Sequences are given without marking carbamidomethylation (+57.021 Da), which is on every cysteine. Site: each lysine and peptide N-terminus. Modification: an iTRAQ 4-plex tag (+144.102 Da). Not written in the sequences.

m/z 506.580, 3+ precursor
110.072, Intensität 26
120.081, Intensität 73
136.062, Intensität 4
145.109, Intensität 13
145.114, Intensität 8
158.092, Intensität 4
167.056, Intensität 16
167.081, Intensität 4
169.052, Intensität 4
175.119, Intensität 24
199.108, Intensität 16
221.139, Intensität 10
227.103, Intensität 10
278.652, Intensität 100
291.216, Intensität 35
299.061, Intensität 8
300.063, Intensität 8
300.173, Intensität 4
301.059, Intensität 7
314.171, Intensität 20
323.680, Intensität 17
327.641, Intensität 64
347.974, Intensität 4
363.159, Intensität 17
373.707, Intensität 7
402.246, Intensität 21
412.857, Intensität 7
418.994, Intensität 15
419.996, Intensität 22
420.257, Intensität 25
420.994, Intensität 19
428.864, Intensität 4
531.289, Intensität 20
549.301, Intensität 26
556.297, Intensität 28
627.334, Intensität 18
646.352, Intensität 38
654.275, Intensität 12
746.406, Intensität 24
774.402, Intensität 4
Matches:
- RAS(+79.97)DAFPEEK | 0.99
Mods: phosphorylation on S3 | Calculated monoisotopic mass: 1516.7167 Da | Explained intensity: 72% | Cleavages seen: 6 of 9 | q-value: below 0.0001 | From protein: Breast cancer type 1 susceptibility protein homolog (Brca1, P48754) | Protein positions: 684-693 | Species: Mus musculus
Peak annotations:
110.072, Intensität 26 [unknown]
120.081, Intensität 73 [imm(F)]
136.062, Intensität 4 [unknown]
145.109, Intensität 13 [tag ion]
145.114, Intensität 8 [unknown]
158.092, Intensität 4 [unknown]
167.056, Intensität 16 [unknown]
167.081, Intensität 4 [unknown]
169.052, Intensität 4 [unknown]
175.119, Intensität 24 [unknown]
199.108, Intensität 16 [int. PE-28]
221.139, Intensität 10 [b3-98^2]
227.103, Intensität 10 [int. PE]
278.652, Intensität 100 [b4-98^2]
291.216, Intensität 35 [y1]
299.061, Intensität 8 [unknown]
300.063, Intensität 8 [unknown]
300.173, Intensität 4 [unknown]
301.059, Intensität 7 [unknown]
314.171, Intensität 20 [b5-98^2]
323.680, Intensität 17 [y4^2]
327.641, Intensität 64 [b4^2]
347.974, Intensität 4 [unknown]
363.159, Intensität 17 [b5^2]
373.707, Intensität 7 [unknown]
402.246, Intensität 21 [y2-18]
412.857, Intensität 7 [unknown]
418.994, Intensität 15 [unknown]
419.996, Intensität 22 [unknown]
420.257, Intensität 25 [y2]
420.994, Intensität 19 [unknown]
428.864, Intensität 4 [unknown]
531.289, Intensität 20 [y3-18]
549.301, Intensität 26 [y3]
556.297, Intensität 28 [b4-98]
627.334, Intensität 18 [b5-98]
646.352, Intensität 38 [y4]
654.275, Intensität 12 [b4]
746.406, Intensität 24 [unknown]
774.402, Intensität 4 [b6-98]

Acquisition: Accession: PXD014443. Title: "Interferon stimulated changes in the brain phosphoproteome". The origin of the sample is Mus musculus. Recorded for this sample: material: primary astrocytes; extract: singly phosphorylated peptides; fraction: 2. The proteins had been digested by trypsin. Acquisition was done on Q Exactive.